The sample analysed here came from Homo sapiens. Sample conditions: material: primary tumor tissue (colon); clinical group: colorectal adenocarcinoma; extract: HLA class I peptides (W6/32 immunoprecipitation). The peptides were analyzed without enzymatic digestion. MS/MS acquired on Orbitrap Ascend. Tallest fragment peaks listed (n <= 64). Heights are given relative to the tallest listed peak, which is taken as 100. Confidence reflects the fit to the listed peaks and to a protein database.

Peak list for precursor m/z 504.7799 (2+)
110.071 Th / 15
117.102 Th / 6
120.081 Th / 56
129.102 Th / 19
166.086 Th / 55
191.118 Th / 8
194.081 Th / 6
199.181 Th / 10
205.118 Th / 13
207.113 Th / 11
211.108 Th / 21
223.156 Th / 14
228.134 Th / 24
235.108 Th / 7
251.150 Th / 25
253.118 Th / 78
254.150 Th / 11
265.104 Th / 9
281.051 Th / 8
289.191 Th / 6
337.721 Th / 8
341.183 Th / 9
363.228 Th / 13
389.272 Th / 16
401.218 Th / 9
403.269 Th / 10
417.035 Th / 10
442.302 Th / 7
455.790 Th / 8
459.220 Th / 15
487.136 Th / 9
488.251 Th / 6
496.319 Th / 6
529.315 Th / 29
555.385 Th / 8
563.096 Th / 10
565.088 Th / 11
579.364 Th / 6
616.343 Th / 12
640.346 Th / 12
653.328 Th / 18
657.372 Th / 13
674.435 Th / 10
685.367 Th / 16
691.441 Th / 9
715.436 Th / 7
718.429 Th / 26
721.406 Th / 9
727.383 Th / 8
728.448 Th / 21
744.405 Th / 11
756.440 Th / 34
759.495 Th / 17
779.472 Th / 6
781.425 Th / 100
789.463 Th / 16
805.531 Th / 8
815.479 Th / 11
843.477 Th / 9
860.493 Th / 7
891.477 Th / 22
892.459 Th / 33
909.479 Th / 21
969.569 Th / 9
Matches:
1) VQKFPGVSF | 99%
Elemental formula: C49H73N11O12; Monoisotopic mass: 1007.5440 Da; Precursor mass error: +1.2 ppm; Order not fixed by the main ion series: F4-G6
Annotation:
166.086 y1+
253.118 y2+
653.328 y6+
781.425 y7+
909.479 y8+
228.134 b2+
657.372 b6+
756.440 b7+
843.477 b8+
235.108 y2-H2O+
488.251 y5-H2O+
891.477 y8-H2O+
892.459 y8-NH3+
211.108 b2-NH3+
640.346 b6-NH3+
728.448 a7+
815.479 a8+
254.150 int. PGV
341.183 int. PGVS
401.218 int. FPGV
120.081 Imm-F